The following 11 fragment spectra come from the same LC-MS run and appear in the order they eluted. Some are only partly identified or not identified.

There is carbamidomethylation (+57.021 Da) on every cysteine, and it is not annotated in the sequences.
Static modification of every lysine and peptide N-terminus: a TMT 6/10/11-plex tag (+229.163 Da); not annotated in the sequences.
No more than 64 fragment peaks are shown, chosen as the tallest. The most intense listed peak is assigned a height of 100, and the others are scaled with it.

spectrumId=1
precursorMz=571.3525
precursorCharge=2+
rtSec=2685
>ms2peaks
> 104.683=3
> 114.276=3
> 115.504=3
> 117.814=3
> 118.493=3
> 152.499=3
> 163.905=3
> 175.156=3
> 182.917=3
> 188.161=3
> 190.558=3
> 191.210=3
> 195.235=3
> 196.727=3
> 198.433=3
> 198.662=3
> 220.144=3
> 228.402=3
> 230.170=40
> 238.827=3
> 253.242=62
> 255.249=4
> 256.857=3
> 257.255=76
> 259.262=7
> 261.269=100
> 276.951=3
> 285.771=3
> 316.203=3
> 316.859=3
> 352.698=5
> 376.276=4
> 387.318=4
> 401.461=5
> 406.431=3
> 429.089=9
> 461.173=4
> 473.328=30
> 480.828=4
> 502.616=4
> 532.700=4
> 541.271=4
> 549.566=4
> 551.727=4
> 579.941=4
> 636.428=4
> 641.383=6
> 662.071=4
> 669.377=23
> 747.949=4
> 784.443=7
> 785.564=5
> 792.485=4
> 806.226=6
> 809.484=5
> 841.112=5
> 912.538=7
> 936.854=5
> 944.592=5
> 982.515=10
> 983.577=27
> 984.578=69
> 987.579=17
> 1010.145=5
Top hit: no reliable match
Precursor neutral mass: 1140.690 Da

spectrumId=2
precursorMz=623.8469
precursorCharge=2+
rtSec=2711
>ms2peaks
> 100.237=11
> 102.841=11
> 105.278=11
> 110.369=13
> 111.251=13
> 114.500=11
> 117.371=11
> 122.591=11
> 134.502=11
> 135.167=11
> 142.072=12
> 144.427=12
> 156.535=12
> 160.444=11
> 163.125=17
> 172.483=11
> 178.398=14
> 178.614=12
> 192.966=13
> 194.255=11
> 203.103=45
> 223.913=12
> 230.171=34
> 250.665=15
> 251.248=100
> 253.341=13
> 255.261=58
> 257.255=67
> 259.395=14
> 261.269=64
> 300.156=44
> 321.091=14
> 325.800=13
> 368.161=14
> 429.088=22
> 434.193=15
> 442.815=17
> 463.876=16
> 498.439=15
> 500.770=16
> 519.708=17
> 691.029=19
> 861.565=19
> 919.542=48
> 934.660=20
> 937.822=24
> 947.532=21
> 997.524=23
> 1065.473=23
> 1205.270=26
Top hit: no reliable match
Precursor neutral mass: 1245.679 Da

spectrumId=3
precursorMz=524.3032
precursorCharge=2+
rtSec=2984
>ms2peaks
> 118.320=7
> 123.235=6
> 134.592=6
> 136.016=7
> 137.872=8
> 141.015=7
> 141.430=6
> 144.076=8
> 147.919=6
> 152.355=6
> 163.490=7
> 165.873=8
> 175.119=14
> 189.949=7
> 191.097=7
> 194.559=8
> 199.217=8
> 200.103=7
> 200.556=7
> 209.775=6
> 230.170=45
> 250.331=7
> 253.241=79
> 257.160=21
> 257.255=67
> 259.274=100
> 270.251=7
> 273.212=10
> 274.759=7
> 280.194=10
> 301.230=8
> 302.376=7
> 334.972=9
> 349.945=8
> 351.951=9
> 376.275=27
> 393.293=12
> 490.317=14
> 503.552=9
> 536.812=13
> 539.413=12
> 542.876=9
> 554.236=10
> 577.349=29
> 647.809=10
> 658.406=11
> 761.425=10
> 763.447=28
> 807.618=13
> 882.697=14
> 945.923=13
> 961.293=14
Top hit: no reliable match
Precursor neutral mass: 1046.592 Da

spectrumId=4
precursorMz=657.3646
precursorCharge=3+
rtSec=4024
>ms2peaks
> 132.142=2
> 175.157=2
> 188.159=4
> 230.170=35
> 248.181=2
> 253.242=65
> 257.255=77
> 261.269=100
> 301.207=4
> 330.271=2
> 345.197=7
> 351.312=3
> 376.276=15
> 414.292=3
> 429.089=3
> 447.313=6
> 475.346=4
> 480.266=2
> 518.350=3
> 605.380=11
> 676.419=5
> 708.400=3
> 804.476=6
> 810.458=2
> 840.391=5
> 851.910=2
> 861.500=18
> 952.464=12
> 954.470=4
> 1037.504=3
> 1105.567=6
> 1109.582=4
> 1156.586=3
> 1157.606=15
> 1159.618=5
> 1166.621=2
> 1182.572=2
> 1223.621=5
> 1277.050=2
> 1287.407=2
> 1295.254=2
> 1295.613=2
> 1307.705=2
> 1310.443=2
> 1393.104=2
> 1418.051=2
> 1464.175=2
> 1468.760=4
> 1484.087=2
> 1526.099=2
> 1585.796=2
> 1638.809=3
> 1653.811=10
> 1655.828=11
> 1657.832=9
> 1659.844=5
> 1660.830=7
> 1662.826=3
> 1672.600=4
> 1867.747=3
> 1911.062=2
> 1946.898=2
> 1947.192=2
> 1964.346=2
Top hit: unknown
Precursor neutral mass: 1969.072 Da

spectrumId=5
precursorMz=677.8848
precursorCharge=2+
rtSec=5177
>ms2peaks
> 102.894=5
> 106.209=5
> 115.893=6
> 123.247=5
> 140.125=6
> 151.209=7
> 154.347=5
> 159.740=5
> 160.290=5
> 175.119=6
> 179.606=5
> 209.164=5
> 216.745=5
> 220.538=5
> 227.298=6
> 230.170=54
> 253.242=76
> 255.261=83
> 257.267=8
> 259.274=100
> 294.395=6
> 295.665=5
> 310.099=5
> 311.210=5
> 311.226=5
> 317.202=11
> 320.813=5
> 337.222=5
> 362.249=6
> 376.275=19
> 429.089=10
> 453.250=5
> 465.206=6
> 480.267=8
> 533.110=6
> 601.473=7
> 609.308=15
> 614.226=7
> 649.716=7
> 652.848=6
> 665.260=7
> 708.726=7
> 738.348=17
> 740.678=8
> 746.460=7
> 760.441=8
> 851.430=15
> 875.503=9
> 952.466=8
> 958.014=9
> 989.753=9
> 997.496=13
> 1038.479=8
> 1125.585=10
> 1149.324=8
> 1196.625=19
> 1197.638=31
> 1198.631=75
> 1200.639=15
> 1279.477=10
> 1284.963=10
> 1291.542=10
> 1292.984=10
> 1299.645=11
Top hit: SYEELQK
Estimated confidence: favoured
Precursor neutral mass: 1353.755 Da
Fragment annotation:
| m/z | ion |
|---|---|
| 230.170 | cleaved tag |
| 317.202 | b1 |
| 376.275 | y1 |
| 480.267 | b2 |
| 609.308 | b3 |
| 738.348 | b4 |
| 746.460 | y4 |
| 851.430 | b5 |
| 875.503 | y5 |

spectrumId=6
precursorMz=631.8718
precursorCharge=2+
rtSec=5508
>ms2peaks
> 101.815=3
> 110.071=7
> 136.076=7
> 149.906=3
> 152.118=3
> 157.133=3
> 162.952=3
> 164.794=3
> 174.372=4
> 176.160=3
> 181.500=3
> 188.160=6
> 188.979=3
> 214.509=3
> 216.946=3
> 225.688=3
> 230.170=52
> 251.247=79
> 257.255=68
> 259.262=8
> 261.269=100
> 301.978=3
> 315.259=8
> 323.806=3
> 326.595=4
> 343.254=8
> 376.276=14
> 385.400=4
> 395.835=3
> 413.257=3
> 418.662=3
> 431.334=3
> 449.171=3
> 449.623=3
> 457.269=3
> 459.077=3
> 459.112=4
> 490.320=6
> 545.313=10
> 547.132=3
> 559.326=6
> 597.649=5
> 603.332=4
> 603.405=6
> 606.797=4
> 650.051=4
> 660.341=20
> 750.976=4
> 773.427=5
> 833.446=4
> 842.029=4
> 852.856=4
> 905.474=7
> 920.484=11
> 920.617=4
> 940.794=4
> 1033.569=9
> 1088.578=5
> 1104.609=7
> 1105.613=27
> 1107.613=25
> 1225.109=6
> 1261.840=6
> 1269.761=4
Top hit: LSDDINK
Estimated confidence: favoured
Precursor neutral mass: 1261.729 Da
Fragment annotation:
| m/z | ion |
|---|---|
| 230.170 | cleaved tag |
| 315.259 | a1 |
| 343.254 | b1 |
| 376.276 | y1 |
| 490.320 | y2 |
| 545.313 | b3 |
| 603.405 | y3 |
| 660.341 | b4 |
| 773.427 | b5 |
| 920.484 | y6 |

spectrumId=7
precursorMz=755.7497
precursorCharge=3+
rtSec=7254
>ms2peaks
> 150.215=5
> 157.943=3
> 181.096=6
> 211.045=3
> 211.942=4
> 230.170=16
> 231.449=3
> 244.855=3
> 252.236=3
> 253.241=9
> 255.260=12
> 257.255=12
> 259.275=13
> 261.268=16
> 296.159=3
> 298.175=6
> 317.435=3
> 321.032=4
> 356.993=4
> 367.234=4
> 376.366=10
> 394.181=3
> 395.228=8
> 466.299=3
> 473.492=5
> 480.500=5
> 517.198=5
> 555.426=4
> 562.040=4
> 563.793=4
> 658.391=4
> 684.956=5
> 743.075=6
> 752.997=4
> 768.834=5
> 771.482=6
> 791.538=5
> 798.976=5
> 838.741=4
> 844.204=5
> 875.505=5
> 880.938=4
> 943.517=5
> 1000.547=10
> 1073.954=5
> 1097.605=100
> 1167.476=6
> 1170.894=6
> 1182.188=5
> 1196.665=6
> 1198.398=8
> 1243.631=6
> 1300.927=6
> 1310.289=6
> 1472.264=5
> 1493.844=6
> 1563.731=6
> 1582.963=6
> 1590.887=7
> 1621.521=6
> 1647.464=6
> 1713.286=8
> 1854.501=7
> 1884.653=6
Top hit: no confident match
Precursor neutral mass: 2264.227 Da

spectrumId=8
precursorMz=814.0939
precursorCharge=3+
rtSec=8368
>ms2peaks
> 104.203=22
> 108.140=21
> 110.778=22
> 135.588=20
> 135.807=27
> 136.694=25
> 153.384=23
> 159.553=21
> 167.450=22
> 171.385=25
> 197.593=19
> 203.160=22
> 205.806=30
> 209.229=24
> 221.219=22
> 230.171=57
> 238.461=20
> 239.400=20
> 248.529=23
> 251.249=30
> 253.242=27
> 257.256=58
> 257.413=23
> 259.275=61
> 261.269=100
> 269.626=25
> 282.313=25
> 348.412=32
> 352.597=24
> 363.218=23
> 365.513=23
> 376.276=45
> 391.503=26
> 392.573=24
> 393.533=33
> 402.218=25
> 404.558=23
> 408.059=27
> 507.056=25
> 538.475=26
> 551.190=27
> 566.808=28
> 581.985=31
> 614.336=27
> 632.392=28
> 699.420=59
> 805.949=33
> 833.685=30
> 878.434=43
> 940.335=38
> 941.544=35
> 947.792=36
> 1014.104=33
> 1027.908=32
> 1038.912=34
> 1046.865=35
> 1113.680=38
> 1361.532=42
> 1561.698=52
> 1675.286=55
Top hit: none found
Precursor neutral mass: 2439.260 Da

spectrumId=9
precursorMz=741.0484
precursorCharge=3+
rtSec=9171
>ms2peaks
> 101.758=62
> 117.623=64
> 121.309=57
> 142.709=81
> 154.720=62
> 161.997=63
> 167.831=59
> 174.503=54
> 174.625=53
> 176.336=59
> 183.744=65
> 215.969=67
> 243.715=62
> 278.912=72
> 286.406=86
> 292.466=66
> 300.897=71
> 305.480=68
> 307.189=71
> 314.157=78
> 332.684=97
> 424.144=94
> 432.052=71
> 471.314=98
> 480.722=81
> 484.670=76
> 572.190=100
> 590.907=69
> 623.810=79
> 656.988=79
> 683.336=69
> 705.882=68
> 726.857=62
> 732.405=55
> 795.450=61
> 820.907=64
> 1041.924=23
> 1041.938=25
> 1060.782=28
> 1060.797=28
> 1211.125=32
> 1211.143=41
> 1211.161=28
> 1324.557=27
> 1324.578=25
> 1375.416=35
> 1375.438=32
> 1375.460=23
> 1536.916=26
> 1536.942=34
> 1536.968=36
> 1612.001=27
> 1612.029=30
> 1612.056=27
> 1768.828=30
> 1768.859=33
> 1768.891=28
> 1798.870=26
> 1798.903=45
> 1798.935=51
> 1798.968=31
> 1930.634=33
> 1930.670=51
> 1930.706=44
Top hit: LQPSNSQVNGCERLFSR
Estimated confidence: uncertain
Precursor neutral mass: 2220.123 Da
Fragment annotation:
| m/z | ion |
|---|---|
| 471.314 | b2 |
| 683.336 | y11^2 |
| 726.857 | y12^2 |

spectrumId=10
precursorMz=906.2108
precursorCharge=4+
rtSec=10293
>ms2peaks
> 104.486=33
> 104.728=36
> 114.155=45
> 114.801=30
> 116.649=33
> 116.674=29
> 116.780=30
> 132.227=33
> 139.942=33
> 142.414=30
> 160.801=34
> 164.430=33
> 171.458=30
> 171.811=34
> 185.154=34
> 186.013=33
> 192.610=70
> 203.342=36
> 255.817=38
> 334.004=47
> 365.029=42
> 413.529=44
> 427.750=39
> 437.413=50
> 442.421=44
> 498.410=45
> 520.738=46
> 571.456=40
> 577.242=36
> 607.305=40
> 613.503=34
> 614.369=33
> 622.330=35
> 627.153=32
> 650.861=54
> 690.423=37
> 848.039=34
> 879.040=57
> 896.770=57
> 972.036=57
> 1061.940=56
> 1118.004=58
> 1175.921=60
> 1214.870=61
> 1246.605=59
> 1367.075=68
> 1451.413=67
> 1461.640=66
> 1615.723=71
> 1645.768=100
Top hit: not identified
Precursor neutral mass: 3620.814 Da

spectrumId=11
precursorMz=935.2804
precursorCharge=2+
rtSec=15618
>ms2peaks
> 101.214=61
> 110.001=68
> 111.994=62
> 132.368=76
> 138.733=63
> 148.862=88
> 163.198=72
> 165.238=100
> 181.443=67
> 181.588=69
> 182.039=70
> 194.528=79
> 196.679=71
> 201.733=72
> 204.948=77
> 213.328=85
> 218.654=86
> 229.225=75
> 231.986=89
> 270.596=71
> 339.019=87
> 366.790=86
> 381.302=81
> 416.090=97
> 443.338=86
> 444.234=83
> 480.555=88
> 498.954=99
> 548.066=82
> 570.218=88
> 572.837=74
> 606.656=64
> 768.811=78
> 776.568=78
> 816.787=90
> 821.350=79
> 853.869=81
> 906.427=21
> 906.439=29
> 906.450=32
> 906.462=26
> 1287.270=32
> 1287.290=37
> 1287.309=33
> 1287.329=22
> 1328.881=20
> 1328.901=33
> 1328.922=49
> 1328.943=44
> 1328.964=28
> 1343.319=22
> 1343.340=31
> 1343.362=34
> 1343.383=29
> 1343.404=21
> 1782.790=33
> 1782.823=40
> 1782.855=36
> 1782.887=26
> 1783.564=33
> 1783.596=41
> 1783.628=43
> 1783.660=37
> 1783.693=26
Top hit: no confident match
Precursor neutral mass: 1868.546 Da

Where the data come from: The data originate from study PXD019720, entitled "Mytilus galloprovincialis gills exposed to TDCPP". This sample is of Mytilus galloprovincialis origin. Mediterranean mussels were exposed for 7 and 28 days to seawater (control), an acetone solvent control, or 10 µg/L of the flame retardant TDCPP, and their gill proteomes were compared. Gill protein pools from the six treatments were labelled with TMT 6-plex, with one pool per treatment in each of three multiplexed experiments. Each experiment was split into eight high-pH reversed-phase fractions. The sample: run type: fraction series; material: gills; mixed conditions: control, solvent control (acetone) and TDCPP 10 µg/L at 7 and 28 days; extract: high pH reversed-phase peptide fraction; fraction: fraction 3. Proteins were subjected to digestion with trypsin. Which instrument? LTQ Orbitrap Elite.